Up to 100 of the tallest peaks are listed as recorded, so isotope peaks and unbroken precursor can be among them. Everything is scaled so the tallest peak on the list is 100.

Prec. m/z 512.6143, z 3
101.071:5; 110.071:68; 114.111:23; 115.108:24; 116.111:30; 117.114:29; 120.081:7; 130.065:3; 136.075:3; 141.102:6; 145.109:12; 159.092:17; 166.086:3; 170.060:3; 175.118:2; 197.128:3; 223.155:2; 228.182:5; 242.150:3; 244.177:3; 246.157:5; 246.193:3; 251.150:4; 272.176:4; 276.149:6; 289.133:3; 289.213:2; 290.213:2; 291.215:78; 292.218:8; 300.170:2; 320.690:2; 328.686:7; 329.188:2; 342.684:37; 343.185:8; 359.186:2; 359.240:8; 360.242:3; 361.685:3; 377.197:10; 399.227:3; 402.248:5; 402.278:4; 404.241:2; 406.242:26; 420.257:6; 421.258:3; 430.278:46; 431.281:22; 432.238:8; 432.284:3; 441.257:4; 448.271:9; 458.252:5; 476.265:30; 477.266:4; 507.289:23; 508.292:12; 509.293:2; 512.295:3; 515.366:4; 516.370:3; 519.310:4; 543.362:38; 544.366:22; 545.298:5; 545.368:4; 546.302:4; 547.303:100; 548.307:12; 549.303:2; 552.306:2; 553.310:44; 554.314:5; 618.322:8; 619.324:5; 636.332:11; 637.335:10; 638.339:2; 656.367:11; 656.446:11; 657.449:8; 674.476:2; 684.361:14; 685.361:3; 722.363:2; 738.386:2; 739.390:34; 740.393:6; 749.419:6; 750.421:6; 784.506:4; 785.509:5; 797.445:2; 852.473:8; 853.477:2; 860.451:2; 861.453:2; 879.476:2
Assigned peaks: 547.303: b4 | 291.215: y1 | 110.071: immonium H | 553.310: y3 | 342.684: b5++ | 739.390: y4 | 116.111: tag reporter | 476.265: b3 | 117.114: tag reporter | 406.242: y2 | 115.108: tag reporter | 114.111: tag reporter | 159.092: immonium W | 684.361: b5 | 145.109: whole tag | 548.307: b4 isotope | 656.367: a5 | 377.197: b2 | 448.271: a3 | 292.218: y1 isotope | 852.473: y5 | 343.185: b5++ isotope | 120.081: immonium F | 276.149: b1 | 740.393: y4 isotope | 554.314: y3 isotope | 458.252: b3-H2O | 272.176: internal-LW-CO | 477.266: b3 isotope | 251.150: internal-HL | 519.310: a4 | 361.685: y4-NH3++ | 399.227: b6++ | 685.361: b5 isotope | 421.258: internal-VAHL | 300.170: internal-LW | 359.186: b2-H2O | 223.155: internal-HL-CO | 853.477: y5 isotope | 797.445: b6 | 722.363: y4-NH3
Best hit: (+144.10)-MTVAHLWFDK(+144.10)
Certainty: almost certain, 99%
Not ruled out: -
Mods: an iTRAQ 4-plex tag on the N-terminus and an iTRAQ 4-plex tag on K10 | Formula: C67[13C]6H110N16[15N]2O16S | Precursor error: +0.1 ppm | Cleavages seen: 9 of 9 | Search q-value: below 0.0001 | From protein: Sodium/potassium-transporting ATPase subunit alpha-4 (Atp1a4, Q9WV27) | Order not fixed by the main ion series: none

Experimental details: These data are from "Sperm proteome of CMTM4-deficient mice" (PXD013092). Sample from Mus musculus. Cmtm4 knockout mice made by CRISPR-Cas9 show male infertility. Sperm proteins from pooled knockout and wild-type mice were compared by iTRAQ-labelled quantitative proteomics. Conditions of this sample: material: sperm; itraq mix: Cmtm4 knockout and wild type. For digestion, trypsin was used. Run on Q Exactive.